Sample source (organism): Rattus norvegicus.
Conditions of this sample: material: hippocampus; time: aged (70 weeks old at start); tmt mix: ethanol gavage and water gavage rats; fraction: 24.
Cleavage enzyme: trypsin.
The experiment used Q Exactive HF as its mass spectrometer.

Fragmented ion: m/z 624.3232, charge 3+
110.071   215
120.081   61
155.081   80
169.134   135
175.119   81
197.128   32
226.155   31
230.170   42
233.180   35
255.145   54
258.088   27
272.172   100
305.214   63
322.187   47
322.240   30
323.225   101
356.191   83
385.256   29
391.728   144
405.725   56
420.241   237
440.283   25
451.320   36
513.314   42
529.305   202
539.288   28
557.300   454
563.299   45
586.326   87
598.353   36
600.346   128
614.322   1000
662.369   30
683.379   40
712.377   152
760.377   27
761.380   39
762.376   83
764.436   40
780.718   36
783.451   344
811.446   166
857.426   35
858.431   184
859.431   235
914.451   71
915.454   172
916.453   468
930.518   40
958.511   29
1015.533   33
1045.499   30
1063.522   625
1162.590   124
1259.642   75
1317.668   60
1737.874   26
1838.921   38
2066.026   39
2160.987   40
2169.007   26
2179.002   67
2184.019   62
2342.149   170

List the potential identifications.
[TMTpro]-DHGPVFGPC[Carbamidomethyl]SQLPR, high

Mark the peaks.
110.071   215 [Imm-H]
120.081   61 [Imm-F]
155.081   80 [internal-GP]
169.134   135 [internal-PV-CO]
175.119   81 [y_1]
197.128   32 [internal-PV]
226.155   31 [?]
230.170   42 [?]
233.180   35 [?]
255.145   54 [y_2-NH3]
258.088   27 [internal-PC[Carbamidomethyl]]
272.172   100 [y_2]
305.214   63 [intact tag]
322.187   47 [?]
322.240   30 [?]
323.225   101 [?]
356.191   83 [b_4++]
385.256   29 [y_3]
391.728   144 [?]
405.725   56 [b_5++]
420.241   237 [b_1]
440.283   25 [?]
451.320   36 [?]
513.314   42 [y_4]
529.305   202 [a_2]
539.288   28 [b_2-H2O]
557.300   454 [b_2]
563.299   45 [?]
586.326   87 [a_3]
598.353   36 [?]
600.346   128 [y_5]
614.322   1000 [b_3]
662.369   30 [?]
683.379   40 [?]
712.377   152 [?]
760.377   27 [y_6]
761.380   39 [?]
762.376   83 [?]
764.436   40 [?]
780.718   36 [?]
783.451   344 [?]
811.446   166 [?]
857.426   35 [y_7]
858.431   184 [?]
859.431   235 [?]
914.451   71 [y_8]
915.454   172 [?]
916.453   468 [?]
930.518   40 [?]
958.511   29 [?]
1015.533   33 [?]
1045.499   30 [?]
1063.522   625 [?]
1162.590   124 [?]
1259.642   75 [?]
1317.668   60 [?]
1737.874   26 [?]
1838.921   38 [?]
2066.026   39 [?]
2160.987   40 [?]
2169.007   26 [?]
2179.002   67 [?]
2184.019   62 [?]
2342.149   170 [?]